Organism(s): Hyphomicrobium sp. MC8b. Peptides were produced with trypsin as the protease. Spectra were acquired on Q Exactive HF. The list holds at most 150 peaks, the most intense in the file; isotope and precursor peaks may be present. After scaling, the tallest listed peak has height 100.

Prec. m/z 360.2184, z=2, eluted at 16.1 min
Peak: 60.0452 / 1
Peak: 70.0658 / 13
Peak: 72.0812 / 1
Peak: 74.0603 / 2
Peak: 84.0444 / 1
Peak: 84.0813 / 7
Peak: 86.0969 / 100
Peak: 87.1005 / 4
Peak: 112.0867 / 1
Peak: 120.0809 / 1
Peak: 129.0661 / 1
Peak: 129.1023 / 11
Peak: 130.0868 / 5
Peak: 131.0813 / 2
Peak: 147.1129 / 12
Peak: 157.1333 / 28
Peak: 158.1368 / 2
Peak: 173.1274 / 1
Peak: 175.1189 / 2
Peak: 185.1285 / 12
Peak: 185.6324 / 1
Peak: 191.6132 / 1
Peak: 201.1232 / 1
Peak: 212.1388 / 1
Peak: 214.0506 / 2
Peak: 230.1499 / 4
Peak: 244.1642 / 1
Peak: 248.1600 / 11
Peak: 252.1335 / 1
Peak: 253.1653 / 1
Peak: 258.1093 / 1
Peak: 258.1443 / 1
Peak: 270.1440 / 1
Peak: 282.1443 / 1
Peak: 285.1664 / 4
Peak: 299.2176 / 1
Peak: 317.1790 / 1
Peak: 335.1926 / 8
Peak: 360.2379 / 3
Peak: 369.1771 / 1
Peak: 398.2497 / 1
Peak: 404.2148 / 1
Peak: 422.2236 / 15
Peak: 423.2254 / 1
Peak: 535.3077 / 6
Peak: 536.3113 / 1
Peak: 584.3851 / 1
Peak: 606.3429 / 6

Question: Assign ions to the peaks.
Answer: 147.1129 y1+, 248.1600 y2+, 335.1926 y3+, 422.2236 y4+, 535.3077 y5+, 606.3429 y6+, 185.1285 b2+, 129.1023 y1-H2O+, 130.0868 y1-NH3+, 230.1499 y2-H2O+, 317.1790 y3-H2O+, 404.2148 y4-H2O+, 157.1333 a2+, 173.1274 internal IS-CO, 201.1232 internal IS, 60.0452 S immonium, 74.0603 T immonium, 84.0813 K-NH3 immonium, 86.0969 L/I immonium, 87.1005 L/I immonium isotope, 158.1368 a2+ isotope, 423.2254 y4+ isotope, 536.3113 y5+ isotope

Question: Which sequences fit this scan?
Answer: LAISSTK, probability 99%

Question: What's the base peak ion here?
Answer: The peak at m/z 86.0969 is L/I immonium: the immonium ion of leucine or isoleucine.